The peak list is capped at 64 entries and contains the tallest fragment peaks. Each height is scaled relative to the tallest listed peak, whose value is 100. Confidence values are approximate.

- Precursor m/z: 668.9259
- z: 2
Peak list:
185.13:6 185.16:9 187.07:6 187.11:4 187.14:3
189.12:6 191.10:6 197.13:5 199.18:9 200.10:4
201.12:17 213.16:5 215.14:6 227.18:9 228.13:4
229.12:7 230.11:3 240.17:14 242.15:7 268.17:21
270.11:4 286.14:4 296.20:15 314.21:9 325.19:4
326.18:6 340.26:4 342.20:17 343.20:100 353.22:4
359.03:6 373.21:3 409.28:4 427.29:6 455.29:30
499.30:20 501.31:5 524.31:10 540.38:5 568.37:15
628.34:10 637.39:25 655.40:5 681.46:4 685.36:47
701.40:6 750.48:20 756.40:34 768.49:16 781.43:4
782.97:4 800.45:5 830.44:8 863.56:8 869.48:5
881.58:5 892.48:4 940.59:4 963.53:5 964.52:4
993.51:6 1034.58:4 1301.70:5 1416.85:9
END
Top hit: LIDLLISLIPGIG
P(correct): 0.99
Share of listed intensity explained: 44%
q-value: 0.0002
Organism: Streptomyces rimosus
Peak identities: 189.12 = y2; 343.20 = y4; 227.18 = b2; 342.20 = b3; 455.29 = b4; 568.37 = b5; 681.46 = b6; 768.49 = b7; 881.58 = b8; 228.13 = y3-H2O; 325.19 = y4-H2O; 750.48 = b7-H2O; 863.56 = b8-H2O; 199.18 = a2; 314.21 = a3; 427.29 = a4; 540.38 = a5; 268.17 = int. IPG; 340.26 = int. LLI

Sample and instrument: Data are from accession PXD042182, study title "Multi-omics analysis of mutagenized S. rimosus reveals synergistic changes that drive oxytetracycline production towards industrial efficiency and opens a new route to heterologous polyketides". The material is from Streptomyces rimosus subsp. rimosus. The sample: material: cells. Digestion enzyme: trypsin. Spectrometer: Q Exactive HF. Fragment peaks have been charge-reduced to 1+ wherever their charge could be determined.